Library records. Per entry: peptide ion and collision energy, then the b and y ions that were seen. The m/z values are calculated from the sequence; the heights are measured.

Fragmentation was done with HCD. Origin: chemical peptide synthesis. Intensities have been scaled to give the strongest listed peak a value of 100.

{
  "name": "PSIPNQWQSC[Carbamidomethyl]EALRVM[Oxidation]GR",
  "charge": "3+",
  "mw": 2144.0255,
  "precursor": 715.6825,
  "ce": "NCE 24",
  "data": [[175.119, 1, "y1"], [185.092, 14, "b2"], [298.176, 13, "b3"], [597.790, 2, "y10²⁺"], [661.819, 4, "y11²⁺"], [754.858, 7, "y12²⁺"], [818.888, 3, "y13²⁺"], [875.909, 5, "y14²⁺"], [924.436, 100, "y15²⁺"], [980.978, 4, "y16²⁺"], [1024.494, 5, "y17²⁺"]]
}

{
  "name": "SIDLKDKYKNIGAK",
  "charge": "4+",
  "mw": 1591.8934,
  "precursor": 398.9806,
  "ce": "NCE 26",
  "data": [[147.113, 5, "y1"], [201.123, 19, "b2"], [218.150, 1, "y2"], [275.171, 6, "y3"], [316.150, 2, "b3"], [388.255, 2, "y4"], [388.896, 2, "y10³⁺"], [397.232, 3, "y7²⁺"], [426.591, 28, "y11³⁺"], [459.258, 14, "b12³⁺"], [461.279, 5, "y8²⁺"], [464.933, 100, "y12³⁺"], [502.298, 4, "y5"], [502.628, 12, "y13³⁺"], [518.793, 7, "y9²⁺"], [546.308, 1, "b9²⁺"], [582.840, 14, "y10²⁺"], [630.393, 2, "y6"], [639.382, 3, "y11²⁺"], [696.896, 3, "y12²⁺"], [793.457, 1, "y7"]]
}

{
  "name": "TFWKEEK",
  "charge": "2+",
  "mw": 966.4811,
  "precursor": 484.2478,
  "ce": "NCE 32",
  "data": [[147.113, 12, "y1"], [249.123, 18, "b2"], [276.155, 12, "y2"], [360.190, 10, "y5²⁺"], [405.198, 17, "y3"], [433.724, 20, "y6²⁺"], [435.203, 3, "b3"], [533.293, 25, "y4"], [563.298, 1, "b4"], [692.340, 7, "b5"], [719.372, 100, "y5"], [821.383, 2, "b6"], [866.441, 9, "y6"]]
}

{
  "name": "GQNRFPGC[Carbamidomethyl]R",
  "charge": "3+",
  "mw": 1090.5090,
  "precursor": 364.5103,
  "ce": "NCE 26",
  "data": [[175.119, 7, "y1"], [186.087, 9, "b2"], [228.619, 3, "b4²⁺"], [245.116, 15, "y4²⁺"], [335.150, 5, "y2"], [392.171, 29, "y3"], [396.700, 8, "y6²⁺"], [453.722, 100, "y7²⁺"], [456.231, 13, "b4"], [459.206, 3, "b8²⁺"], [489.224, 63, "y4"], [517.751, 1, "y8²⁺"], [603.300, 5, "b5"], [636.292, 5, "y5"]]
}

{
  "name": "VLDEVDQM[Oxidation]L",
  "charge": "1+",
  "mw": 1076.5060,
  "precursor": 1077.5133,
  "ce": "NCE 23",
  "data": [[279.137, 18, "y2"], [328.187, 4, "b3"], [407.196, 41, "y3"], [457.229, 21, "b4"], [522.223, 77, "y4"], [556.298, 27, "b5"], [621.291, 25, "y5"], [671.325, 26, "b6"], [750.334, 14, "y6"], [799.383, 75, "b7"], [865.361, 23, "y7"], [946.419, 100, "b8"]]
}

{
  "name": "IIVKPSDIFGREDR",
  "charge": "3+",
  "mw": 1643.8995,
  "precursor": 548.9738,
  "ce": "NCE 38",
  "data": [[175.119, 29, "y1"], [227.175, 22, "b2"], [290.146, 12, "y2"], [390.193, 2, "y6²⁺"], [419.188, 2, "y3"], [446.735, 25, "y7²⁺"], [504.249, 3, "y8²⁺"], [547.765, 6, "y9²⁺"], [596.291, 100, "y10²⁺"], [660.339, 23, "y11²⁺"], [709.873, 30, "y12²⁺"], [766.415, 4, "y13²⁺"], [779.379, 1, "y6"], [892.464, 2, "y7"], [1191.575, 2, "y10"]]
}

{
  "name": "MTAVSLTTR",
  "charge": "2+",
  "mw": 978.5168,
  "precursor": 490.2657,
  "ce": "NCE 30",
  "data": [[175.119, 6, "y1"], [233.095, 25, "b2"], [276.167, 2, "y2"], [304.133, 15, "b3"], [377.214, 9, "y3"], [403.201, 2, "b4"], [490.298, 21, "y4"], [577.330, 84, "y5"], [676.399, 48, "y6"], [747.436, 100, "y7"], [848.484, 42, "y8"]]
}

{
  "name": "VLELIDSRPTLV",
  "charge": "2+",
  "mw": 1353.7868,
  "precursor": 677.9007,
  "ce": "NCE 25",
  "data": [[118.086, 3, "y1"], [213.160, 66, "b2"], [231.170, 8, "y2"], [342.202, 74, "b3"], [429.271, 30, "y4"], [450.761, 3, "y8²⁺"], [455.286, 55, "b4"], [463.769, 2, "b8²⁺"], [507.303, 3, "y9²⁺"], [562.819, 9, "b10²⁺"], [568.370, 21, "b5"], [571.824, 13, "y10²⁺"], [585.372, 10, "y5"], [619.361, 11, "b11²⁺"], [628.366, 6, "y11²⁺"], [672.404, 32, "y6"], [683.397, 6, "b6"], [770.429, 2, "b7"], [787.431, 100, "y7"], [900.515, 77, "y8"], [926.531, 29, "b8"], [1013.599, 49, "y9"], [1124.631, 13, "b10"], [1142.642, 53, "y10"], [1237.715, 2, "b11"], [1255.726, 4, "y11"]]
}